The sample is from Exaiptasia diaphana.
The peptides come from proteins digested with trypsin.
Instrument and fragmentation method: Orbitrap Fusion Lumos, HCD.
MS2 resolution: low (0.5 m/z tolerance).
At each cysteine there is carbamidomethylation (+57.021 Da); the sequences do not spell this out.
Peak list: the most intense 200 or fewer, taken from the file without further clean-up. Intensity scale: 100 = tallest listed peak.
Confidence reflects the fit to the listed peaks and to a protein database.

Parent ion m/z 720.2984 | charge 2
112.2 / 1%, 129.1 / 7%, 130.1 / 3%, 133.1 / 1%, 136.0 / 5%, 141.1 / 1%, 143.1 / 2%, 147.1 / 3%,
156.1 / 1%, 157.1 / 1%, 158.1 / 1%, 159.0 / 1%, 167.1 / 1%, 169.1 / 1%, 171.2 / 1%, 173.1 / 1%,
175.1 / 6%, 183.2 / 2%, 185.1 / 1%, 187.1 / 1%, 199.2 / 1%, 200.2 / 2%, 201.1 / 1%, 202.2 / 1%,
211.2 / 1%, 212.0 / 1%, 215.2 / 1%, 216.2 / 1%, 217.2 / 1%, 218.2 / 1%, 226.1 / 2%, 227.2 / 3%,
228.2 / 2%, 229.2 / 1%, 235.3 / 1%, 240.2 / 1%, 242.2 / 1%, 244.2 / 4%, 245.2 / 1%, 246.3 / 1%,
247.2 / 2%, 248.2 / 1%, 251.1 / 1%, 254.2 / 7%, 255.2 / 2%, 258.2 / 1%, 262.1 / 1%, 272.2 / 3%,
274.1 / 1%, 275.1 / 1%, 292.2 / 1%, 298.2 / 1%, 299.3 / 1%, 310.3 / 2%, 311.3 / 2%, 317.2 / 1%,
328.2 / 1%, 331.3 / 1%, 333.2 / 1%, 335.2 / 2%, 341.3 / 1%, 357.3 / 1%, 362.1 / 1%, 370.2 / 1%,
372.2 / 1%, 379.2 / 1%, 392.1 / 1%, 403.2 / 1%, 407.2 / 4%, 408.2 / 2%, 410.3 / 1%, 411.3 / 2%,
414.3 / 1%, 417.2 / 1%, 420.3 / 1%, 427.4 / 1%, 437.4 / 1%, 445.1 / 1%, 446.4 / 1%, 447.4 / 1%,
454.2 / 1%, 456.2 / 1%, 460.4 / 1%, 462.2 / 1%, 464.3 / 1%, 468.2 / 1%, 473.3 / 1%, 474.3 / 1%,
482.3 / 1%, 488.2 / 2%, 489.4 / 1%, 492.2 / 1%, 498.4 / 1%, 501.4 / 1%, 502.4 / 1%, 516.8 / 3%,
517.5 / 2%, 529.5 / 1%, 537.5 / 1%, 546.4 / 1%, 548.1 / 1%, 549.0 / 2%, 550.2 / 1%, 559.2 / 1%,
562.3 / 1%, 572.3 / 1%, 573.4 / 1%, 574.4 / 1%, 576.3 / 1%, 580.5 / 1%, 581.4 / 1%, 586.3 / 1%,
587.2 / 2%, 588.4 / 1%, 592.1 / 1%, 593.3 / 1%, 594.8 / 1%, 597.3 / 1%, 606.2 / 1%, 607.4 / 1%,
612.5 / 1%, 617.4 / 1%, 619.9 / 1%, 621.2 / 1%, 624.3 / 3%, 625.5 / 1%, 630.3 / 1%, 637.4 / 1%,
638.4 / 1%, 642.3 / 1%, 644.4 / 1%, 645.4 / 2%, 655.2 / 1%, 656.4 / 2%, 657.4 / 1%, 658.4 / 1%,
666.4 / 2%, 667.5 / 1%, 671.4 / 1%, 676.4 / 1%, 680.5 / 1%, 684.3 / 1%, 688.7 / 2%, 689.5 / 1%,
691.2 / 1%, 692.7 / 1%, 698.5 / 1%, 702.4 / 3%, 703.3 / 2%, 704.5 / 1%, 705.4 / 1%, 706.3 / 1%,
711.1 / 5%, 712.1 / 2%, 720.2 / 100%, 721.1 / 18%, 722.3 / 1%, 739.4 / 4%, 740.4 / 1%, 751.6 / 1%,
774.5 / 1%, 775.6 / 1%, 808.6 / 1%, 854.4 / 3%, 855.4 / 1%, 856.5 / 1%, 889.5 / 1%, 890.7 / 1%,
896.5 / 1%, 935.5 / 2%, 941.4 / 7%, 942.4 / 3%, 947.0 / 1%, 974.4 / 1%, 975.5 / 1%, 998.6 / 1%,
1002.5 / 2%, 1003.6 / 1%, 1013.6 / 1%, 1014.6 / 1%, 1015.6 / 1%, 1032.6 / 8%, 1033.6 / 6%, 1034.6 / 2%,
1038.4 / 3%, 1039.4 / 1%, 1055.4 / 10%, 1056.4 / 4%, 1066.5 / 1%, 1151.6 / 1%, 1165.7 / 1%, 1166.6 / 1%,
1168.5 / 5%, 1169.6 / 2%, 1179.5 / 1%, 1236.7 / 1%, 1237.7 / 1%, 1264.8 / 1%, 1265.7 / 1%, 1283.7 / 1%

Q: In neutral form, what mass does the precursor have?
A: 1438.582 Da [(m/z − 1.00728) × 2].

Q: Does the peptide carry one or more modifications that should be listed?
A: The answer is no.

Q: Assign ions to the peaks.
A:
  141.1 b2-H2O
  157.1 y1-H2O
  175.1 y1
  244.2 a3
  254.2 b3-H2O
  272.2 b3
  335.2 y2
  357.3 a4
  464.3 y3
  482.3 b5-NH3
  624.3 y4
  625.5 y4 isotope
  711.1 prec-H2O 2+
  739.4 y5
  740.4 y5 isotope
  854.4 y6
  855.4 y6 isotope
  941.4 y7
  942.4 y7 isotope
  1038.4 y8-NH3
  1039.4 y8-NH3 isotope
  1055.4 y8
  1056.4 y8 isotope
  1168.5 y9
  1169.6 y9 isotope

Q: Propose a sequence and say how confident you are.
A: GTILNSDDCECR (0.99)

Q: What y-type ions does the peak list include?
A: y1, y2, y3, y4, y5, y6, y7, y8 and y9.

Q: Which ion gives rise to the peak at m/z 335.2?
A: That peak, m/z 335.2, is y2: the last 2 residues (CR), charge 1+.

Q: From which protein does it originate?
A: Uncharacterized protein (A0A913XCT5), residues 228 to 239.

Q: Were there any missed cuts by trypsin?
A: No.